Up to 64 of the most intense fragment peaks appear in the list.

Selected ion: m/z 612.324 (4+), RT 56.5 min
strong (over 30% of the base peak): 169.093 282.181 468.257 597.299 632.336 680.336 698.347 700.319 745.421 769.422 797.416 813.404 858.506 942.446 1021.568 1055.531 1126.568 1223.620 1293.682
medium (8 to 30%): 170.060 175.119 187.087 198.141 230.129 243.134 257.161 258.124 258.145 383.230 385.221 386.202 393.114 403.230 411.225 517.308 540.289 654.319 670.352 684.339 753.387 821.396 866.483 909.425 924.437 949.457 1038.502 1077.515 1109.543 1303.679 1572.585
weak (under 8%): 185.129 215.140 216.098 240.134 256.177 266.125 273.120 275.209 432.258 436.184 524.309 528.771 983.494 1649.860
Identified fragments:
ion	m/z
b2	256.18
GSQ internal	273.12
y2	275.21
GSQY internal	436.18
b4	468.26
y4	517.31
b5	597.30
y5	632.34
a6	670.35
b6-H2O	680.34
b6	698.35
y6	745.42
a7	769.42
b7	797.42
y7	858.51
b8	983.49
y8	1021.57
y11	1293.68
y14	1649.86
Putative peptide: RVPDETVWAVGSQYILDNQKK (confidence 99%)
Modified residues: none
Monoisotopic mass: 2445.2652 Da
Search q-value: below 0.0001
Protein: Voltage-dependent anion-selective channel protein 1 (G4VN15)
Taxon: Schistosoma mansoni
Residues whose order the peaks leave open: R1-V2, P3-D4, A9-V10, G11-Q13, N18-Q19

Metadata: The sample is from Schistosoma mansoni. Sample conditions: material: esophageal fragment; time: adult, 45 days after mouse infection. Digestion of the proteins employed trypsin.